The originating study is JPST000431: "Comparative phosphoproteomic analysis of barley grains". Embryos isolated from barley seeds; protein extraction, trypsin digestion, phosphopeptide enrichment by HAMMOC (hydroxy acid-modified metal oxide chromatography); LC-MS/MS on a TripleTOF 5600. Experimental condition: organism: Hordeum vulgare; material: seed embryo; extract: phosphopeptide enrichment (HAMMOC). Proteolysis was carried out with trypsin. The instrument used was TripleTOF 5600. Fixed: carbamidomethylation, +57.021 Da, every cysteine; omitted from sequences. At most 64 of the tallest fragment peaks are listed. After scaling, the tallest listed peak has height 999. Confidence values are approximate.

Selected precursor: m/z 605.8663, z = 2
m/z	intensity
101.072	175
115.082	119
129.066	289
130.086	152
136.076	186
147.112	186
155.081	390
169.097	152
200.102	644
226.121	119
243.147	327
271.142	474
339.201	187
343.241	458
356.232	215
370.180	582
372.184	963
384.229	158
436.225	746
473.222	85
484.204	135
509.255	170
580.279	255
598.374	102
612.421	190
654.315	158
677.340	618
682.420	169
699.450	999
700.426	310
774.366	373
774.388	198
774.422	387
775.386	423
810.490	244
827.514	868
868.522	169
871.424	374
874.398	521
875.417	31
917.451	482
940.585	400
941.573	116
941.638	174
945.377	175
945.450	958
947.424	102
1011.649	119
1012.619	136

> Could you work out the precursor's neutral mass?
In daltons, 1209.718, from (m/z − 1.00728) × 2.

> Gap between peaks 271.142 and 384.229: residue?
The interval measures 113.087 and matches leucine or isoleucine (L/I), residue mass 113.084.

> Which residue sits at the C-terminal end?
Lysine, i.e. K.

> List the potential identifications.
1) GAAALQSLRPVK - 0.99

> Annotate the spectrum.
101.072: a2 | 129.066: b2 | 130.086: y1-NH3 | 147.112: y1 | 200.102: b3 | 243.147: a4 | 271.142: b4 | 343.241: y3 | 356.232: a5 | 384.229: b5 | 612.421: y5 | 682.420: y6-NH3 | 699.450: y6 | 810.490: y7-NH3 | 827.514: y7 | 940.585: y8 | 1011.649: y9

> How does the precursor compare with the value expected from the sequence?
Referenced to the computed m/z of 605.8670, the error is -1.1 ppm.

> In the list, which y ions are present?
y1, y3, y5, y6, y7, y8 and y9.